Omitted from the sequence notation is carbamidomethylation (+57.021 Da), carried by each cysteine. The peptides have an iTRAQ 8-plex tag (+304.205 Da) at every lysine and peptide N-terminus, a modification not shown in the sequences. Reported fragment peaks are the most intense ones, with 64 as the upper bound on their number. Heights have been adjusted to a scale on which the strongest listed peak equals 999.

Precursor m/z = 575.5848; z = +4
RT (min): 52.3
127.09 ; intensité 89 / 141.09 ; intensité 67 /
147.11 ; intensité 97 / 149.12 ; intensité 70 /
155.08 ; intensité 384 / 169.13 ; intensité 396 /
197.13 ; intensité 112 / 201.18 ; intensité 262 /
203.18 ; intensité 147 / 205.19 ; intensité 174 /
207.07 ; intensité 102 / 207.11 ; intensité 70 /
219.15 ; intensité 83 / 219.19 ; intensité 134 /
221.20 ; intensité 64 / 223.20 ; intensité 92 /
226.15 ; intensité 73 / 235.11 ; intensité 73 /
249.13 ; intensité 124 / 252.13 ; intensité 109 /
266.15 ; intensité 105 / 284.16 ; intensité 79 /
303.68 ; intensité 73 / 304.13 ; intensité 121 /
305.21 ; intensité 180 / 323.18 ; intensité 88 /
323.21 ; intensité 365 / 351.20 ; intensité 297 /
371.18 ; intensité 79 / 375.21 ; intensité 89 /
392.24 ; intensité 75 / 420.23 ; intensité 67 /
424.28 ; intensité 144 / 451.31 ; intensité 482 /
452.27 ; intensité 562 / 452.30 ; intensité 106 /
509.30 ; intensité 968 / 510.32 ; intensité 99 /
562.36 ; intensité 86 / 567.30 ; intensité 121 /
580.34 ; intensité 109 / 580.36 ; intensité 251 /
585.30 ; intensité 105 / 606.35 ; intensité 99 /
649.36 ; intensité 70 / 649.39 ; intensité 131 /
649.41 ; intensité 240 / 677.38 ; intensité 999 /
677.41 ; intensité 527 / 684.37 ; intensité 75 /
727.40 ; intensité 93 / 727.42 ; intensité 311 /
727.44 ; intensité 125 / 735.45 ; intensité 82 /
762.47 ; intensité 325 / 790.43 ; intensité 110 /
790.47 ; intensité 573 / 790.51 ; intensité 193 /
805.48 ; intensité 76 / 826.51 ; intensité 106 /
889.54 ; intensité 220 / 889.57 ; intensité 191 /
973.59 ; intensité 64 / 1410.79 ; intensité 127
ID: FGPALVPGPVSFVFEK, firm, 99%
Calculated mass: 2298.3237 Da | Cleavages seen: 10 of 15 | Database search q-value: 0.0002 | Protein: Plasma membrane-associated cation-binding protein (Ahy_B04g070361, A0A444ZGE9) | Measured neutral mass: 2298.310 Da | Order not shown by the fragments: P7-P9, V10-V13
Explained peaks: 127.09 (int GP-CO) | 155.08 (int GP) | 169.13 (int VP-CO) | 197.13 (int VP) | 207.11 (int SF-CO) | 235.11 (int SF) | 252.13 (int PGP) | 266.15 (int PVS-H2O) | 284.16 (int PVS) | 305.21 (cleaved tag) | 351.20 (int VPGP) | 424.28 (a1) | 451.31 (y1) | 452.27 (b1) | 509.30 (b2) | 562.36 (y2-H2O) | 580.34 (y7^2+) | 580.36 (y2) | 585.30 (int PGPVSF) | 606.35 (b3) | 677.38 (b4) | 727.42 (y3) | 762.47 (a5) | 790.47 (b5) | 889.54 (b6) | 1410.79 (y10)

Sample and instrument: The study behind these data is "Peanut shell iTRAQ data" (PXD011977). The biological material was derived from Arachis hypogaea. Experimental condition: run type: fraction series; material: shell; extract: high-pH reversed-phase peptide fraction; itraq channels: mixed treatment conditions. Proteins were digested with trypsin. Mass spectrometer used: TripleTOF 5600.